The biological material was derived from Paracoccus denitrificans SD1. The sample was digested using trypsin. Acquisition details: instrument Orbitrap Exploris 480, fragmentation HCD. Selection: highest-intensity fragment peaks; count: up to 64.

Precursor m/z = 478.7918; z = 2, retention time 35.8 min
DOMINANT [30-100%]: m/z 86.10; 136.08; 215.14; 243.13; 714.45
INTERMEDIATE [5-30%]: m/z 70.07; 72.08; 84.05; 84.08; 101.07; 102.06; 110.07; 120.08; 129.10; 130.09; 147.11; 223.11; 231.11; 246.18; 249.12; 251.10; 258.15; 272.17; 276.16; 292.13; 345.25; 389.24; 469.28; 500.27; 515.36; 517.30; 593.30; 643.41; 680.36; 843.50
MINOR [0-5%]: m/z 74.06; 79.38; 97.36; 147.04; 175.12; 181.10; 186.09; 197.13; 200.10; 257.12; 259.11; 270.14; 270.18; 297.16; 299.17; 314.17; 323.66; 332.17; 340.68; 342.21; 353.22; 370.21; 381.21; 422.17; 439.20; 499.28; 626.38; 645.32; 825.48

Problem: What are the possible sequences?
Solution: LEAQGLVVK (near certain)

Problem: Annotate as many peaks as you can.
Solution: 72.08 imm. V, 84.05 imm. E-H2O, 84.08 imm. K-NH3, 86.10 imm. L/I, 101.07 imm. Q, 102.06 imm. E, 129.10 y1-H2O, 130.09 y1-NH3, 147.11 y1, 200.10 internal AQ, 215.14 a2, 243.13 b2, 246.18 y2, 257.12 internal AQG, 270.18 internal GLV, 299.17 internal QGL, 314.17 b3, 345.25 y3, 370.21 internal AQGL, 515.36 y5, 626.38 y6-NH3, 643.41 y6, 714.45 y7, 825.48 y8-H2O, 843.50 y8

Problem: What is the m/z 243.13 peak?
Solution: The ion b2 gives the peak at m/z 243.13; it corresponds to the first 2 residues (LE), charge 1+.

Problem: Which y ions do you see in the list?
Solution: y1, y2, y3, y5, y6, y7 and y8.

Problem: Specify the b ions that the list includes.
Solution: b2 and b3.

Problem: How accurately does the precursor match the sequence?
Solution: The error is -1.2 ppm relative to the theoretical m/z of 478.7924.